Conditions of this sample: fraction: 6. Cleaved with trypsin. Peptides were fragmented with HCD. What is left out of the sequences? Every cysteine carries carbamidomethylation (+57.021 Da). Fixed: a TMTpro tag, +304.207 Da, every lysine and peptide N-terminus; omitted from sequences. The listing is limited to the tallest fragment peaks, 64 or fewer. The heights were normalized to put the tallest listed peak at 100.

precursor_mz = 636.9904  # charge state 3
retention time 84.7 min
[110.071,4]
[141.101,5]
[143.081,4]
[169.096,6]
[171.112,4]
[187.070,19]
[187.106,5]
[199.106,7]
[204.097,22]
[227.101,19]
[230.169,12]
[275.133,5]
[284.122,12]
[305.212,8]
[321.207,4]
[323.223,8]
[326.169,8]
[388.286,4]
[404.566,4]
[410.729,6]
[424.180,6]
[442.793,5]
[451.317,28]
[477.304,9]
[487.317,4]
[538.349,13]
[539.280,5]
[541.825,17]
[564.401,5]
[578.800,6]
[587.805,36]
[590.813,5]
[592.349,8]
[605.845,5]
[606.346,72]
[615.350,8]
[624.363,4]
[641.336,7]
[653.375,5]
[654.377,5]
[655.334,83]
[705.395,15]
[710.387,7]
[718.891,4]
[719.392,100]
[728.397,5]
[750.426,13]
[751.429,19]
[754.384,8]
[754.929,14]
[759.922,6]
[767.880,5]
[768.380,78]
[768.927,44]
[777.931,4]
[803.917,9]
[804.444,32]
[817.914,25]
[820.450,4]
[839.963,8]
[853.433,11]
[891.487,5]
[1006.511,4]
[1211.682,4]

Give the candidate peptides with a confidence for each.
KFS[+79.9663]EEPEVAAN - high, 99%

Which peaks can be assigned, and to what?
int(AA)	143.081
int(VA)	171.112
y2-NH3	187.070
int(EP-CO)	199.106
y2	204.097
int(EP)	227.101
y3	275.133
whole tag	305.212
int(PEV)	326.169
b2++	442.793
b3-H3PO4++	477.304
b4-H3PO4++	541.825
b4++	590.813
b5-H3PO4++	606.346
b5++	655.334
b7-H3PO4++	719.392
b7++	768.380
b8-H3PO4++	768.927
b9-H3PO4++	804.444
b8++	817.914
b10-H3PO4++	839.963
b9++	853.433
b5-H3PO4	1211.682

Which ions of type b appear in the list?
b2, b4, b5, b7, b8 and b9.

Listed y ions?
y2 and y3.

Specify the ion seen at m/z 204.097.
That's y2 at m/z 204.097, in other words the last 2 residues (AN), charge 1+.

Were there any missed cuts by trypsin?
Cleavage was missed after K1, for a total of 1.